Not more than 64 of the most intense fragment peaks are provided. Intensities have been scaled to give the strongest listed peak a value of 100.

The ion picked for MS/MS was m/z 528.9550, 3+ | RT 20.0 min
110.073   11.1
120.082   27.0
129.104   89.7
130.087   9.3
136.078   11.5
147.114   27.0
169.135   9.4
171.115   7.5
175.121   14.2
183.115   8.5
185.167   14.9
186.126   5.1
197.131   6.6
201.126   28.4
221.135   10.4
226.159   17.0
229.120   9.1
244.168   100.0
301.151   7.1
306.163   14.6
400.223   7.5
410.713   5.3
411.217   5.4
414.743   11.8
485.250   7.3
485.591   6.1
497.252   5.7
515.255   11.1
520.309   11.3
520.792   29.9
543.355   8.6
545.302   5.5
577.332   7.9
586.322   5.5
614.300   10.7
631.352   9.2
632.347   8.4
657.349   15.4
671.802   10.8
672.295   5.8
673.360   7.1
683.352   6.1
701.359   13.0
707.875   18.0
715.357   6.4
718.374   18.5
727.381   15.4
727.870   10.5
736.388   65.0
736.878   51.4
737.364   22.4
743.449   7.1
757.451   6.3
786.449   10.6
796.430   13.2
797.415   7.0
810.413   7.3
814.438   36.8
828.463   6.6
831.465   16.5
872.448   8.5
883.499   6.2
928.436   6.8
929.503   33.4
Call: IGTC[Carbamidomethyl]NRPLGAGEALR, probability 99%
Molecular formula: C65H113N23O21S
Monoisotopic mass: 1583.8202 Da
Precursor error: +14.5 ppm
Cleavages seen: 11 of 14
Protein: Spermatid perinuclear RNA-binding protein (STRBP, Q96SI9)
Protein positions: 251-265
Protein's organism: Homo sapiens
Observed mass: 1583.843 Da
Order not shown by the fragments: G11-L14
Assigned peaks: 175.121 [y1], 545.302 [y5], 673.360 [y7], 786.449 [y8], 883.499 [y9], 520.309 [y10 2+], 577.332 [y11 2+], 657.349 [y12 2+], 707.875 [y13 2+], 736.388 [y14 2+], 171.115 [b2], 485.250 [b9 2+], 727.381 [y14-H2O 2+], 727.870 [y14-NH3 2+], 244.168 [a3]

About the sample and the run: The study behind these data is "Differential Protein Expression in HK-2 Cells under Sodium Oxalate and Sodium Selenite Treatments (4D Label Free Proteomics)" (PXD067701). The sample was prepared from Homo sapiens. Sample details: strain: HK-2; material: cells. The proteins had been digested by trypsin. The measurements used Q Exactive as the mass spectrometer and HCD for fragmentation.